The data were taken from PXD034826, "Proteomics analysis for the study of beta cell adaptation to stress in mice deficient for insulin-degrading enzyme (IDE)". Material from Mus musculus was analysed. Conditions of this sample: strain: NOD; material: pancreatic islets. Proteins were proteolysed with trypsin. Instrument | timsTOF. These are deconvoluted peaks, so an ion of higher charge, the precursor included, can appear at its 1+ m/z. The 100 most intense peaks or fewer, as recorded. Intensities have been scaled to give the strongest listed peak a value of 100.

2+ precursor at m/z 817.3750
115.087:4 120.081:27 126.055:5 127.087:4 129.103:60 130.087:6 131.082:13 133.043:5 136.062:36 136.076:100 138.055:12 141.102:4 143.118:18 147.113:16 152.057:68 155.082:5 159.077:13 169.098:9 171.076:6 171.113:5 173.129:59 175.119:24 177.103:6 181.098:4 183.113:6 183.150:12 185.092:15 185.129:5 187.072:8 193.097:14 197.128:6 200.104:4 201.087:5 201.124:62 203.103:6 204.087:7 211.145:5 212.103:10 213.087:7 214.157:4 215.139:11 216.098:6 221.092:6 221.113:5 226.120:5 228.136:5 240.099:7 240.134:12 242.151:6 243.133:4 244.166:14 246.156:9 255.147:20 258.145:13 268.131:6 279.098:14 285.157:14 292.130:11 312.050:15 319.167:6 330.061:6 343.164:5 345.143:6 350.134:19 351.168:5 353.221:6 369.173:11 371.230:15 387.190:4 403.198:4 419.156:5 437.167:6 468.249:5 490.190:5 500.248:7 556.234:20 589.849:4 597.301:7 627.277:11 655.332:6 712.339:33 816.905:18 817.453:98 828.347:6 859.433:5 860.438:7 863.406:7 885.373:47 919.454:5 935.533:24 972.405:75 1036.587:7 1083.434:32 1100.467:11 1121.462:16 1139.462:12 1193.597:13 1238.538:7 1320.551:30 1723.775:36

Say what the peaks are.
255.147 y2
556.234 y5
627.277 y6
828.347 y9
885.373 y10
972.405 y11
1100.467 y12
1320.551 y14
201.124 b2
371.230 b4
1083.434 y12-NH3
183.113 b2-H2O
353.221 b4-H2O
173.129 a2
216.098 int GSA
345.143 int SAGE
136.076 imm. Y

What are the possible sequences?
SLLGYQSGGGSAGEDHV
ID confidence: 0.99

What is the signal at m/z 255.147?
The peak at m/z 255.147 is the ion y2, which here means the last 2 residues (HV), charge 1+.

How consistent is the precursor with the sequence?
Calc. m/z 817.3763, error -1.5 ppm.